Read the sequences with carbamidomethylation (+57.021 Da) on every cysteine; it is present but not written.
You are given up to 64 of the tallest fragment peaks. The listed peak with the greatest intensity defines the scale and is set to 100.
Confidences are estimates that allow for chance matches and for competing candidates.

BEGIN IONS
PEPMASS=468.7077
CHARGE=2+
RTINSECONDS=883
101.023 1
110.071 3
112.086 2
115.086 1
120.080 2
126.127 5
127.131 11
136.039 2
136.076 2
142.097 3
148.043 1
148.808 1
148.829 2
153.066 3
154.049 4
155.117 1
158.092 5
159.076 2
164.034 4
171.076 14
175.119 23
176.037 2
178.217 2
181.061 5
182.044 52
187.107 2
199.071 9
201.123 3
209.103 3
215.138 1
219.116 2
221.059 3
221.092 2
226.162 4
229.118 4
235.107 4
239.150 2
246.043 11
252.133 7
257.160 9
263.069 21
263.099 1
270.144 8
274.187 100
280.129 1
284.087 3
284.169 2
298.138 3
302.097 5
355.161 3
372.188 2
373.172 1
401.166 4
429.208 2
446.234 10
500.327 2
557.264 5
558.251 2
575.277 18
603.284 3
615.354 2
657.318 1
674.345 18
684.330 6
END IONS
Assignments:
- 175.119: y1
- 274.187: y2
- 446.234: y4
- 575.277: y5
- 674.345: y6
- 263.069: b2
- 158.092: y1-NH3
- 257.160: y2-NH3
- 372.188: y3-NH3
- 429.208: y4-NH3
- 557.264: y5-H2O
- 558.251: y5-NH3
- 657.318: y6-NH3
- 199.071: b2-CH4SO
- 298.138: b3-CH4SO
- 201.123: internal-VE-CO
- 229.118: internal-VE
- 284.087: internal-EGD-H2O
- 302.097: internal-EGD
- 401.166: internal-VEGD
- 112.086: immonium R-NH3
Likeliest peptide: DM(ox)VEGDVR
Probability: 99%
Modifications: oxidation on M2 | Elemental formula: C36H61N11O16S | Calculated mass: 935.4018 Da | Matched intensity: 56% | Precursor neutral mass: 935.401 Da

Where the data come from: Sampled organism(s): Actinosynnema pretiosum. Experimental condition: strain: ATCC 31280; material: mycelium cell lysate; genotype: wild type; extract: photoaffinity probe pull-down, streptavidin enrichment; tmt mix: dead-YNE control probe (126) and QG-YNE AP-3 probe (127). Enzymatic digestion was performed using trypsin. Precursors were fragmented using HCD; instrument: Orbitrap Fusion Lumos.